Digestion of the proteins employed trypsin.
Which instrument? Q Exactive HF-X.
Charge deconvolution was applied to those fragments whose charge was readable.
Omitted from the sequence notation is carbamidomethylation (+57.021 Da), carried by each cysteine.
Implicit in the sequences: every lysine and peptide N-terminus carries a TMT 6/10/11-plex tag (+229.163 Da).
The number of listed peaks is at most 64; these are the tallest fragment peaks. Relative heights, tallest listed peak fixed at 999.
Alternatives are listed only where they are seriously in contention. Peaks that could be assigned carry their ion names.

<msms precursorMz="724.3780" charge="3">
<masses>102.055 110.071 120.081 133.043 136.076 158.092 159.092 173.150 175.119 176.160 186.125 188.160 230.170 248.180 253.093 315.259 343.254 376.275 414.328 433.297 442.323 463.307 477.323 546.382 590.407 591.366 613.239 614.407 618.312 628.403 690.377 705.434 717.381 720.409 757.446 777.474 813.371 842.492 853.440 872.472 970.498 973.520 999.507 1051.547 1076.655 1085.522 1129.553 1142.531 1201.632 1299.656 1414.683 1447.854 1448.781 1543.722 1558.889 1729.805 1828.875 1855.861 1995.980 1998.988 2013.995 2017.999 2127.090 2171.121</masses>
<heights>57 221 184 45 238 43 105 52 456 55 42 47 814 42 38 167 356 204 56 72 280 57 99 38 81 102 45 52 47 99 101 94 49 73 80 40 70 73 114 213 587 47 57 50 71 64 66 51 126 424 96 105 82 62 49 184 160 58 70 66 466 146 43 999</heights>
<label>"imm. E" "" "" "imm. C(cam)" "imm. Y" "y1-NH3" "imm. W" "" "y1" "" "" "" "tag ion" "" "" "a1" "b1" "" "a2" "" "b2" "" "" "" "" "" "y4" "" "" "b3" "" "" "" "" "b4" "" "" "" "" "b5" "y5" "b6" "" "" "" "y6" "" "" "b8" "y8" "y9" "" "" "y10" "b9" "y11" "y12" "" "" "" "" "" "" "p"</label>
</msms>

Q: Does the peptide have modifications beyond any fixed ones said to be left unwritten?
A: No, none.

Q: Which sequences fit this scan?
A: LVWEDTLDKYCDR (0.99)

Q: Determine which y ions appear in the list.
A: y1, y4, y5, y6, y8, y9, y10, y11 and y12.

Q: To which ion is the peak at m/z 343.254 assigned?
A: That peak, m/z 343.254, is b1: the first residue (L), charge 1+.

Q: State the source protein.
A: Isoform 2 of Extracellular matrix protein 1 (ECM1, Q16610-2), residues 235 to 247.

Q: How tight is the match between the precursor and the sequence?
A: The m/z calculates to 724.3784, so the error is -0.6 ppm.